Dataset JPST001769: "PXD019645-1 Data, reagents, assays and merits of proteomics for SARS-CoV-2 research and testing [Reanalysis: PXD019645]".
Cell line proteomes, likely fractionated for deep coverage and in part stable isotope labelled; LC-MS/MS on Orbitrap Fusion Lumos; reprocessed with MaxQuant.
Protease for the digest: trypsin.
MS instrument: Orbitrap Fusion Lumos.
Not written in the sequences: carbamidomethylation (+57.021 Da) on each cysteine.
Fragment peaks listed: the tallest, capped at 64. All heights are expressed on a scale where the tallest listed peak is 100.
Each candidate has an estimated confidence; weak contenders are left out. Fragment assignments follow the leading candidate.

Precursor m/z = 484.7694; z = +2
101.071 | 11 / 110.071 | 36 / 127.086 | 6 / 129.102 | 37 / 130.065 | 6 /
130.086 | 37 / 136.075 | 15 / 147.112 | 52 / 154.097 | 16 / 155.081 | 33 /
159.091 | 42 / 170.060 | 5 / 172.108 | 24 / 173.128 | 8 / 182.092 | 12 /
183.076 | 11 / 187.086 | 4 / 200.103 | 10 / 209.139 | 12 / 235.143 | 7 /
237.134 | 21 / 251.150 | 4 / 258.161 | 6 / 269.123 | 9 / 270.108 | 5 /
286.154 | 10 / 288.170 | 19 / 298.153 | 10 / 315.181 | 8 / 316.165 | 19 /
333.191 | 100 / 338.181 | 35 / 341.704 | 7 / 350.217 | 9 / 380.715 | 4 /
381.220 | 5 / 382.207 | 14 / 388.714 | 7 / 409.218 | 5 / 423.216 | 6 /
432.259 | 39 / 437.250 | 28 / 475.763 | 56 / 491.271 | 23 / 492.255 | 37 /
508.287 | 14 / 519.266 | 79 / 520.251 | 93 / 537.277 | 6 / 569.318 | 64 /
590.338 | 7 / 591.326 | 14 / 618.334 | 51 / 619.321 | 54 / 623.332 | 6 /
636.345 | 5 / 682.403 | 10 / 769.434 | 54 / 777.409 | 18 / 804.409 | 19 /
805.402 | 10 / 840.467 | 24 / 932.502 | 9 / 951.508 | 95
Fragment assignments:
  147.11 y1
  333.19 y2
  432.26 y3
  569.32 y4
  682.40 y5
  341.70 y5^2
  769.43 y6
  840.47 y7
  200.10 b2
  537.28 b5
  636.35 b6
  129.10 y1-18
  130.09 y1-17
  315.18 y2-18
  316.17 y2-17
  182.09 b2-18
  183.08 b2-17
  269.12 b3-18
  270.11 b3-17
  382.21 b4-18
  519.27 b5-18
  520.25 b5-17
  618.33 b6-18
  619.32 b6-17
  804.41 b7-18
  805.40 b7-17
  101.07 a1
  172.11 a2
  475.76 p-18^2
  209.14 internal-HV-28
  237.13 internal-HV
  251.15 internal-LH
  258.16 internal-VW-28
  286.15 internal-VW
  338.18 internal-SLH
  350.22 internal-LHV
  409.22 internal-ASLH
  423.22 internal-HVW
  437.25 internal-SLHV
  110.07 imm. H
  159.09 imm. W
Peptide: QASLHVWK
Confidence: 0.99
Modifications: none
Monoisotopic mass: 967.5240 Da
Precursor error: +0.3 ppm
Matched intensity: 75%
Bonds covered: 7 of 7
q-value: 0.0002
Measured neutral mass: 967.524 Da
Order taken from the database: none